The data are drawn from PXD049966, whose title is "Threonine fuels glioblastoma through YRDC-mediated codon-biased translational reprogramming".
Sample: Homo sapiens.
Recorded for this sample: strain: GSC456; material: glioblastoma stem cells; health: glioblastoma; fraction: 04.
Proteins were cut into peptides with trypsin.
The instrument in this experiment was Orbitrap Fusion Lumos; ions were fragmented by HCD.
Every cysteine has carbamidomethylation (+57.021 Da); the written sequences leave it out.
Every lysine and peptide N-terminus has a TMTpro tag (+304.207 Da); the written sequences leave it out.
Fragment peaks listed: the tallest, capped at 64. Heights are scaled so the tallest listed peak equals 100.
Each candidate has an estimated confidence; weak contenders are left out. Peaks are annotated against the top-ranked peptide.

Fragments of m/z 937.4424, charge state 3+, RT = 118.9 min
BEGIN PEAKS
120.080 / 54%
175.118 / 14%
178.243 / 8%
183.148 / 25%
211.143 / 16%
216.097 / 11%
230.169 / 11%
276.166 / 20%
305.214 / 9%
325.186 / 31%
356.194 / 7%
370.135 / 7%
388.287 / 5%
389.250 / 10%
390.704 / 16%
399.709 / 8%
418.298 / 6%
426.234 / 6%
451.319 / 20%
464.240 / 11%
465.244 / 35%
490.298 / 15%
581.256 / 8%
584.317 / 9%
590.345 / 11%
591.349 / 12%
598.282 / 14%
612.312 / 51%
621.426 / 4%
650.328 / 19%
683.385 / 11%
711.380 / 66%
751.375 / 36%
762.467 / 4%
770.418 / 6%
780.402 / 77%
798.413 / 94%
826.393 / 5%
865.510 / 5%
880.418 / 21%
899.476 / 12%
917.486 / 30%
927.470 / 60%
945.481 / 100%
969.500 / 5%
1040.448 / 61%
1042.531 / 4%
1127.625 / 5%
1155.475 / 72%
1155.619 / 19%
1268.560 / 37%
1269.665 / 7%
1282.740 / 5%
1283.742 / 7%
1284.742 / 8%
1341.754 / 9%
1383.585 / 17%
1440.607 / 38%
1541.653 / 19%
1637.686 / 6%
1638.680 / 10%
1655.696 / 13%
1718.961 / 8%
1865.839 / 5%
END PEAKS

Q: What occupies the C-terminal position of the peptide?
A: Arginine (R).

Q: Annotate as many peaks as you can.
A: 945.481: b5; 798.413: b4; 780.402: b4-H2O; 1155.475: y9; 711.380: b3; 1040.448: y8; 927.470: b5-H2O; 120.080: imm. F; 612.312: b2; 1440.607: y12; 1268.560: y10; 751.375: y6; 465.244: b1; 325.186: internal PLN; 917.486: a5; 183.148: internal PL-CO; 880.418: y7; 276.166: y2; 1541.653: y13; 1155.619: b7; 650.328: y5; 1383.585: y11; 211.143: internal PL; 490.298: y4; 175.118: y1; 598.282: internal PLNTGD; 1655.696: y14; 683.385: a3; 216.097: internal NT; 389.250: y3; 1638.680: y14-NH3; 305.214: whole tag; 584.317: a2; 1269.665: b8; 426.234: internal PLNT; 1637.686: y14-H2O; 770.418: a4; 1127.625: a7; 1865.839: y16; 1042.531: b6

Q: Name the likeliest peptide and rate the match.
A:
* CFVSFPLNTGDLDCETCTITR 99%